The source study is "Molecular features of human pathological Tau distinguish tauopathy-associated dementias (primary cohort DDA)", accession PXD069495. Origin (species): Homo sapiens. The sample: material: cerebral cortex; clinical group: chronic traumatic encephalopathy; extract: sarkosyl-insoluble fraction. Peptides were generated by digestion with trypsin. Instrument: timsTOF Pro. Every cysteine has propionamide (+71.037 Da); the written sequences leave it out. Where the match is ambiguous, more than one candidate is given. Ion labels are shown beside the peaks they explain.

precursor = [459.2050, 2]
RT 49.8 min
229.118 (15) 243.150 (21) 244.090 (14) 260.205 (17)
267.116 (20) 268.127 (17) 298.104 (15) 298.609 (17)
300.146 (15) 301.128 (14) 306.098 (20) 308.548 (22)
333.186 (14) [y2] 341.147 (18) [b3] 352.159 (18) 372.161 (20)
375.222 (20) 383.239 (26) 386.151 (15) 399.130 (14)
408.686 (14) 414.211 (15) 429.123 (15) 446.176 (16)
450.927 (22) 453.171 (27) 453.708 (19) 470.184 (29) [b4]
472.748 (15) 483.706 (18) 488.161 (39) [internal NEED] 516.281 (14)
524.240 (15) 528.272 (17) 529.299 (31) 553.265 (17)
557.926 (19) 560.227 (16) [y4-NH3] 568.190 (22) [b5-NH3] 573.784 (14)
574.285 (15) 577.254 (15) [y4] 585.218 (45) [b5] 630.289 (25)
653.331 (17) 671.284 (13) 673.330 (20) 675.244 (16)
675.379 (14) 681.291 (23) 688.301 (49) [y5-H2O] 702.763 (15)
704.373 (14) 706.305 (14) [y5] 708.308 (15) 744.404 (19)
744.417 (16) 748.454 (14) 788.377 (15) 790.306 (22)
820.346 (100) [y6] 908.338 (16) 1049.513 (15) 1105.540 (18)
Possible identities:
  PNEEDWK - strong
Formula: C40H56N10O15
Monoisotopic mass: 916.3927 Da
Explained intensity: 28%
Backbone bonds with an ion: 5 of 6
Observed mass: 916.395 Da
Order taken from the database: W6-K7